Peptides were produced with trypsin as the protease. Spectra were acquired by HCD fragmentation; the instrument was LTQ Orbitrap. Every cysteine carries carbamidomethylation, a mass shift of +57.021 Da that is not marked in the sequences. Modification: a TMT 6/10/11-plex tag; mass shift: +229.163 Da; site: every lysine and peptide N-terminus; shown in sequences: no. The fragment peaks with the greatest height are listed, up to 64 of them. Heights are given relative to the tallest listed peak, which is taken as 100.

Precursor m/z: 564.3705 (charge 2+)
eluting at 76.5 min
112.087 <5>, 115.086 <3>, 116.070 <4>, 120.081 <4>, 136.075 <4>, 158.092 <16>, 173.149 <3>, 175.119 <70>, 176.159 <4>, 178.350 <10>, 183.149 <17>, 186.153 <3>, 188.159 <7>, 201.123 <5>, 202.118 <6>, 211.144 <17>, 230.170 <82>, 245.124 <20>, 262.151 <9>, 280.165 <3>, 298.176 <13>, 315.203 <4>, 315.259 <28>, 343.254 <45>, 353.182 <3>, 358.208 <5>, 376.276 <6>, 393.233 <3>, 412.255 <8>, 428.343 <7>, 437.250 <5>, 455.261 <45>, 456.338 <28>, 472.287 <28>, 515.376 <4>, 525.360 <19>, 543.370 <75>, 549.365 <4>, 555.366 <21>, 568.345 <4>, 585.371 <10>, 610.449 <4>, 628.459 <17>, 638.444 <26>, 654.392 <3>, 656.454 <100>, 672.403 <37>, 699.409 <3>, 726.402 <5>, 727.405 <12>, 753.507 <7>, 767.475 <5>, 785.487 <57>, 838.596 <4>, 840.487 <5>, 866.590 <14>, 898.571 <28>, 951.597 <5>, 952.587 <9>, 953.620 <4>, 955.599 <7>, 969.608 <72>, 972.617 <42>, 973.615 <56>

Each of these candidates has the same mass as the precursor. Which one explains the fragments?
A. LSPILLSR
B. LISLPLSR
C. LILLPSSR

Answer: B

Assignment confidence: 99%
Explained peaks:
y1	175.119
y2	262.151
y4	472.287
y5	585.371
y6	672.403
y7	785.487
b1	343.254
b2	456.338
b3	543.370
b4	656.454
b5	753.507
b6	866.590
b7	953.620
y1-17	158.092
y2-17	245.124
y3-17	358.208
y4-17	455.261
y5-17	568.345
y6-18	654.392
y7-18	767.475
b3-18	525.360
b4-18	638.444
a1	315.259
a2	428.343
a3	515.376
a4	628.459
a6	838.596
p-18^2+	555.366
int LP-28	183.149
int IS	201.123
int LP	211.144
int SLP-18	280.165
int SLP	298.176
immonium R-17	112.087
cleaved tag	230.170